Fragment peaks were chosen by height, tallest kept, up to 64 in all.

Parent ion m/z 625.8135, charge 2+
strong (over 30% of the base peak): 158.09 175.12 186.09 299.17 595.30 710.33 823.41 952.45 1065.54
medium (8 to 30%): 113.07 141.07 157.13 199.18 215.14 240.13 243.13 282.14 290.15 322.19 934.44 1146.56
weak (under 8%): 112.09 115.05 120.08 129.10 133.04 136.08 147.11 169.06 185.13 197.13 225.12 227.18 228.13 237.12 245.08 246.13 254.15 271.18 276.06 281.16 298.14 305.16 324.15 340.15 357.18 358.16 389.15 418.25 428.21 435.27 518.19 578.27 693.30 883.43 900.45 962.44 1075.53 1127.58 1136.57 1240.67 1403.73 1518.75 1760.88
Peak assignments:
175.12,y1 +R
322.19,y2 +F
435.27,y3 +L
595.30,y4 +C(+57.02)
710.33,y5 +D
823.41,y6 +L
952.45,y7 +E
1065.54,y8 +I
1136.57,y9 +A
186.09,b2 +NA
299.17,b3 +I
428.21,b4 +E
305.16,y2-NH3
418.25,y3-NH3
578.27,y4-NH3
693.30,y5-NH3
934.44,y7-H2O
169.06,b2-NH3
281.16,b3-H2O
282.14,b3-NH3
158.09,a2
271.18,a3
157.13,internal-AI-CO
185.13,internal-AI
215.14,internal-IE-CO
225.12,internal-IE-H2O
243.13,internal-IE
276.06,internal-DC(+57.02)
340.15,internal-ELD-H2O
358.16,internal-ELD
389.15,internal-LDC(+57.02)
518.19,internal-ELDC(+57.02)
112.09,imm. R-NH3
120.08,imm. F
133.04,imm. C(cam)
Best hit: NAIELDC(+57.02)LFR, probability 0.99
Mods: carbamidomethylation on C7
Formula: C54H87N15O17S
Monoisotopic mass: 1249.6125 Da
Intensity explained: 82%
Bonds covered: 9 of 9
Residues the ladder does not order: none

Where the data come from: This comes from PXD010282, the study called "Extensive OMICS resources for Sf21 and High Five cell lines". The study covers Spodoptera frugiperda and Trichoplusia ni. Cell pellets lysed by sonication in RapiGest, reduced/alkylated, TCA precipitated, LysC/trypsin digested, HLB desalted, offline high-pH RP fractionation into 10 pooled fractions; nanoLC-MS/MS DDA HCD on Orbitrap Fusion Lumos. Sample conditions: strain: Sf21; material: cells; extract: tryptic peptides, high pH reversed-phase prefractionated; method: MaxQuant Andromeda peak list, HCD FTMS. Digest: trypsin. These are deconvoluted peaks, so an ion of higher charge, the precursor included, can appear at its 1+ m/z.